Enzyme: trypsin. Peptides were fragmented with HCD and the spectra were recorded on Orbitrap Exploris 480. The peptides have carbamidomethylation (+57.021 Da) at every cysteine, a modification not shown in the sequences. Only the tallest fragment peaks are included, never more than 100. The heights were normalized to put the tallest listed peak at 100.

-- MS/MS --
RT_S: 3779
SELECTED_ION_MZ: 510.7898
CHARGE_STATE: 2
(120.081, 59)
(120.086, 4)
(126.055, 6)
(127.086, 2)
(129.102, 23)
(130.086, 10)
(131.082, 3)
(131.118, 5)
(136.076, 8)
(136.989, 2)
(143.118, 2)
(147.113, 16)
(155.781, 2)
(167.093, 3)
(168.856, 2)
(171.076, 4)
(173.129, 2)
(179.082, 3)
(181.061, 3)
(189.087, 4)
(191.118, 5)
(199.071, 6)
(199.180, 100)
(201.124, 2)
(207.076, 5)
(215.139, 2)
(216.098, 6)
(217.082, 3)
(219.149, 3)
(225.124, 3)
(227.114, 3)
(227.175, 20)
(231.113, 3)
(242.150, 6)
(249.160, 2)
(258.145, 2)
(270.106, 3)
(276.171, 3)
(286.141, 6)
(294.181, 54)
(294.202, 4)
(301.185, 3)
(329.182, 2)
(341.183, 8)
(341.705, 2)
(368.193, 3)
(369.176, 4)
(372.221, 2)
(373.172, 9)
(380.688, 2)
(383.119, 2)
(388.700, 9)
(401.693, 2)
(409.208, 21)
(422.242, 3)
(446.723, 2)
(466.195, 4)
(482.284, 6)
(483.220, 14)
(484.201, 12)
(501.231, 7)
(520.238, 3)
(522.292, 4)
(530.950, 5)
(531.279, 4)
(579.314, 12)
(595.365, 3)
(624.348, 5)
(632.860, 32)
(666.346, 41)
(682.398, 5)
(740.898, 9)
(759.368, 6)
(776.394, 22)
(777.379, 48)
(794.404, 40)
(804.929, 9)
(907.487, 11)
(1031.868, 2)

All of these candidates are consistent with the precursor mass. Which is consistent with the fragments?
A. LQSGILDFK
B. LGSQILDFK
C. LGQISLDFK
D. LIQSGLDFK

Choice D, LIQSGLDFK.

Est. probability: 99%
Peak assignments:
y1: 147.113
y2: 294.181
y3: 409.208
y4: 522.292
y5: 579.314
y6: 666.346
y7: 794.404
y8: 907.487
b2: 227.175
y1-H2O: 129.102
y1-NH3: 130.086
y2-H2O: 276.171
y7-H2O: 776.394
y7-NH3: 777.379
y7-H2O++: 388.700
a2: 199.180
internal QS: 216.098
internal IQ: 242.150
internal SGL: 258.145
internal GLD: 286.141
internal IQS: 329.182
internal SGLD: 373.172
imm(F): 120.081